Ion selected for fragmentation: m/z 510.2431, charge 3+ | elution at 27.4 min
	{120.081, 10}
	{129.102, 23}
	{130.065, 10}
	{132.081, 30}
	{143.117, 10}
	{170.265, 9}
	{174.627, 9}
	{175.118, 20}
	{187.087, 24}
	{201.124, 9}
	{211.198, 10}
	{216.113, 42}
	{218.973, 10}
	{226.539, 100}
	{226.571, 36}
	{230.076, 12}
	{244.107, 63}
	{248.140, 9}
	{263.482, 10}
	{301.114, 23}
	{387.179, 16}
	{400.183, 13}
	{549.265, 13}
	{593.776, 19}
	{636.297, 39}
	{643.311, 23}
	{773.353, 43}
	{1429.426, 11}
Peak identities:
y1 +R	175.118
y5	549.265
y6 +S	636.297
y7 +H	773.353
y7 2+	387.179
y11 2+	593.776
y12 2+ +V	643.311
b2 +GW	244.107
a2	216.113
ND internal	230.076
AND internal	301.114
VAND internal	400.183
Peptide: GWVANDIHSESASR
Est. probability: 90%
Modified residues: none | Theoretical neutral mass: 1527.7066 Da | Intensity explained: 50% | Bond coverage: 6 of 13 | Measured neutral mass: 1527.707 Da | Stretches of unproven order: G1-W2, A4-I7, E10-S13

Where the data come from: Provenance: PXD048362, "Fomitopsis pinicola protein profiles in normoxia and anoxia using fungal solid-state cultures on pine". Species sampled: Fomitopsis pinicola. The digestion used trypsin. Measured on Orbitrap Exploris 480.